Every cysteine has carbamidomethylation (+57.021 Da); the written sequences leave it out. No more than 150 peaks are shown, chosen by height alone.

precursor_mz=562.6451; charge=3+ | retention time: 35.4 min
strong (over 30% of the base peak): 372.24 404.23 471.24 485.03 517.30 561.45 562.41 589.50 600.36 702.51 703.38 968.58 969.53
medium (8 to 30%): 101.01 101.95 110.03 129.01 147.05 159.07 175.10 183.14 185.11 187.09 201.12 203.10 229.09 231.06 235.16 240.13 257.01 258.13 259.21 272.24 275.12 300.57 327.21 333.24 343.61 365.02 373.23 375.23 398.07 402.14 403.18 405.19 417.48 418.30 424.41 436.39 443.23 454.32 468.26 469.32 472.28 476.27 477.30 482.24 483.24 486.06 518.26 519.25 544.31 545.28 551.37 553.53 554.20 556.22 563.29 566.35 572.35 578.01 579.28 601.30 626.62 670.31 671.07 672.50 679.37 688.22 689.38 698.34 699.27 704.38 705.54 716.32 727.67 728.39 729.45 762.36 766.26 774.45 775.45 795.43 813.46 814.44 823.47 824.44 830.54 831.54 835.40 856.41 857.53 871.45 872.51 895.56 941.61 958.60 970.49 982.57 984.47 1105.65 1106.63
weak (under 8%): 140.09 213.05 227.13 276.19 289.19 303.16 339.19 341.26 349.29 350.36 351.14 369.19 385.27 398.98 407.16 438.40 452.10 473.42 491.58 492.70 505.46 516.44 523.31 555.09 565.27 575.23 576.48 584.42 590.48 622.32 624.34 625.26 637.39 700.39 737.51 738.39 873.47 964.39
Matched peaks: b4 = 471.24 | b5 = 600.36 | b3 = 372.24 | y6 = 702.51 | y5 = 589.50 | b6 = 728.39 | y4 = 476.27 | y7 = 830.54 | b5 M+1 = 601.30 | b6 M+1 = 729.45 | y3 = 375.23 | y8 = 958.60 | b4 M+1 = 472.28 | b7 = 856.41 | y7 M+1 = 831.54 | y1 = 147.05 | b8 = 984.47 | y5-NH3 or a5 = 572.35 | b4-NH3 = 454.32 | y5 M+1 = 590.48 | b2-NH3 = 227.13
Proposed sequence: RSQVEQQQLITVEK
Posterior probability: 99%
Modifications: none; Elemental formula: C71H124N22O25; Precursor error: +1.6 ppm; Cleavages seen: 10 of 13; Protein: ATPase family AAA domain-containing protein 2 (ATAD2, Q6PL18); Protein's organism: Homo sapiens; Precursor neutral mass: 1684.913 Da; Residues the ladder does not order: R1-Q3, V12-E13

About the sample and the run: The sample derives from Homo sapiens. Enzymatic digestion was performed using trypsin. Measured on Orbitrap Eclipse (HCD). Expect fragment mass errors of up to 0.5 m/z.